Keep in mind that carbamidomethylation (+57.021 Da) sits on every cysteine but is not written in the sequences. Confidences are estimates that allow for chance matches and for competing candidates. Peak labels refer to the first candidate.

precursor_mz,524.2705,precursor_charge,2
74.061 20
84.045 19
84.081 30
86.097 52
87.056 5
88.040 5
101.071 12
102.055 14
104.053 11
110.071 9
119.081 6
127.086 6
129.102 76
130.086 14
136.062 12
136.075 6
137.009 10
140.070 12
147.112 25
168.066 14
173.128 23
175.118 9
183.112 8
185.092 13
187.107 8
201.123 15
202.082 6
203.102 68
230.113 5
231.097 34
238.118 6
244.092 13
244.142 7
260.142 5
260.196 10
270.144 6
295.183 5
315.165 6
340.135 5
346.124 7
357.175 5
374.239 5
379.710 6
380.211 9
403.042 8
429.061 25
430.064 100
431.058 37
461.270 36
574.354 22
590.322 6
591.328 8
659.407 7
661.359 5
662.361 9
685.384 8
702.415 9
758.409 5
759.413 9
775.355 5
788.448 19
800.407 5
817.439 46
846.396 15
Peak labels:
ion	m/z
y1-18	129.102
a2	203.102
immonium L/I	86.097
y7	817.439
y4	461.270
b2	231.097
immonium K-17	84.081
y1	147.112
y5	574.354
a1	74.061
immonium E-18	84.045
y1-17	130.086
immonium E	102.055
immonium Q	101.071
internal-LSN	315.165
internal-QDL	357.175
y7-17	800.407
immonium D	88.040
immonium N	87.056
First choice: TEQDLLSNK
How sure: 65%
Other contenders: TEDQLLSNK 35%
These differ by one swap of neighbours.
Neutral mass: 1046.526 Da

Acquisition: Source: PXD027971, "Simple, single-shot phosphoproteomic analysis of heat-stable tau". Species listed for the study: Macaca mulatta and Rattus norvegicus. Sample conditions: material: dorsolateral prefrontal cortex; time: 15.5 years of age; age group: young; extract: heat-stable fraction, total lysate (unenriched). Protease used: trypsin. The experiment used Q Exactive as its mass spectrometer.